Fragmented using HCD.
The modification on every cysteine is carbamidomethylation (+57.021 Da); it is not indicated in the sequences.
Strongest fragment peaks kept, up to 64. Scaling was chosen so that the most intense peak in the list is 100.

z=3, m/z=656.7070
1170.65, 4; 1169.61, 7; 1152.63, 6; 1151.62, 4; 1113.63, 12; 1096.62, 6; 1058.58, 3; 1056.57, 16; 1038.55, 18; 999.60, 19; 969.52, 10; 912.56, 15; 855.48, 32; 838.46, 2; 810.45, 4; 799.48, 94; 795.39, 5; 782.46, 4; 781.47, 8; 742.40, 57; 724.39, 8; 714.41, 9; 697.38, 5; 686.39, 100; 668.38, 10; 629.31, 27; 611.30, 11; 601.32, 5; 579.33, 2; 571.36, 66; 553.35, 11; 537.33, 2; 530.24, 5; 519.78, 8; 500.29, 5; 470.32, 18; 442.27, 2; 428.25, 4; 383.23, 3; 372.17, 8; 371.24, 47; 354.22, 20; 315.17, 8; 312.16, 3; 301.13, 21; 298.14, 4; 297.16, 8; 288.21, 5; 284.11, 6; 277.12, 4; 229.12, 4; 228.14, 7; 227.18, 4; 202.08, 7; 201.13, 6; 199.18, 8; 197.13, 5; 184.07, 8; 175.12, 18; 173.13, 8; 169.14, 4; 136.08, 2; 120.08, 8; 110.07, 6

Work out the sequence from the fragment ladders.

Precursor (3+) at m/z 656.7070: neutral mass 1967.099 Da.

y series from the C-terminal end, starting value H2O + H+ (19.018):
y1 175.12: +156.10 = R
y3 371.24: +196.12 = a gap (could be P + V, in either order)
y4 470.32: +99.08 = V
y5 571.36: +101.04 = T
y6 686.39: +115.03 = D
y7 799.48: +113.09 = L/I
y8 912.56: +113.08 = L/I
y9 999.60: +87.04 = S
y10 1113.63: +114.03 = N
What remains between the final y ion and the whole peptide (MH+)? 854.48 = a gap of unknown composition

Reading from the N-terminal end, the b series starts at a proton (1.007):
b2 301.13: +300.12 = a gap (could be H + Y, or N + W, in either order)
b3 372.17: +71.04 = A
b5 530.24: +158.07 = a gap (could be A + S, or G + T, in either order)
b6 629.31: +99.07 = V
b7 742.40: +113.09 = L/I
b8 855.48: +113.08 = L/I
b9 969.52: +114.04 = N
b10 1056.57: +87.05 = S

So far the sequence reads [300.12 Da]A[158.07 Da]VLLNSLLDTV[196.12 Da]R, with masses in place of the unread parts. Mass does not tell L from I, so L stands for either.

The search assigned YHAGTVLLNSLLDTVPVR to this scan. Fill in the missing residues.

YH accounts for the 300.12 gap (calc. 300.122).
GT accounts for the 158.07 gap (calc. 158.069).
PV accounts for the 196.12 gap (calc. 196.121).
The whole peptide comes to 1967.084 Da, against 1967.099 measured.

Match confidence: confident, 99%
Annotation: y1 175.12, y3 371.24, y4 470.32, y5 571.36, y6 686.39, y7 799.48, y8 912.56, y9 999.60, y10 1113.63, b2 301.13, b3 372.17, b5 530.24, b6 629.31, b7 742.40, b8 855.48, b9 969.52, b10 1056.57, y3-NH3 354.22, y5-H2O 553.35, y6-H2O 668.38, y7-H2O 781.47, y10-NH3 1096.62, b6-H2O 611.30, b7-H2O 724.39, b10-H2O 1038.55, b10-H2O++ 519.78, b11-H2O 1151.62, b11-NH3 1152.63, a6 601.32, internal-VP-CO 169.14, internal-TV-CO 173.13, internal-NS-H2O 184.07, internal-VP 197.13, internal-LL-CO 199.18, internal-TV 201.13, internal-NS 202.08, internal-LL 227.18, internal-LN 228.14, internal-LD 229.12, internal-LNS-H2O 297.16, internal-LNS 315.17, internal-LLNS 428.25, Imm-H 110.07, Imm-Y 136.08